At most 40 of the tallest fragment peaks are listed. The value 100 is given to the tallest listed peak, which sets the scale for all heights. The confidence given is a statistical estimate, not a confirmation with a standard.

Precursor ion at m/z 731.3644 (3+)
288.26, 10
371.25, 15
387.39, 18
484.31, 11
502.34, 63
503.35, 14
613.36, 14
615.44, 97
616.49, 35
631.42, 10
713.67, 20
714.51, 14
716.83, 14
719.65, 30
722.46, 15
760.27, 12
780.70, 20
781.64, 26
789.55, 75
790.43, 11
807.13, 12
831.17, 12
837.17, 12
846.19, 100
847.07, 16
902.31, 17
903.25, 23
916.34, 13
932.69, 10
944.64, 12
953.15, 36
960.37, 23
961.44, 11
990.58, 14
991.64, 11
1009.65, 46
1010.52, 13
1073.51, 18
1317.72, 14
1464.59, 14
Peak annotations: {"288.26": "y2+", "387.39": "y3+", "502.34": "y4+", "615.44": "y5+", "990.58": "y8+", "716.83": "y12++", "781.64": "y13++", "902.31": "y15++", "631.42": "b5+", "760.27": "b6+", "831.17": "b7+", "960.37": "b8+", "1073.51": "b9+", "1317.72": "b11+", "1464.59": "b12+", "789.55": "b13++", "953.15": "b16++", "1009.65": "b17++", "371.25": "b3-H2O+", "613.36": "b5-H2O+", "484.31": "y4-H2O+ or b4-H2O+", "837.17": "b14-H2O++ or y14-H2O++", "846.19": "y14++ or b14++", "503.35": "y4+ isotope", "616.49": "y5+ isotope", "961.44": "b8+ isotope"}
Match: EMQLEEAEIEDFIIDVLR (confidence 99%)
Modifications: none | Chemical formula: C96H154N22O34S | Mass error: -0.2 ppm | Intensity explained: 77% | Bonds covered: 14 of 17

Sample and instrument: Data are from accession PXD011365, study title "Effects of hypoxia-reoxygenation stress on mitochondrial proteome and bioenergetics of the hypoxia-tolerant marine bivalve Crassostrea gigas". Sample origin: Magallana gigas. Sample details: material: gill mitochondria; extract: phosphoprotein-enriched mitochondrial proteins. The sample was digested using trypsin. Fragment tolerance: 0.5 m/z.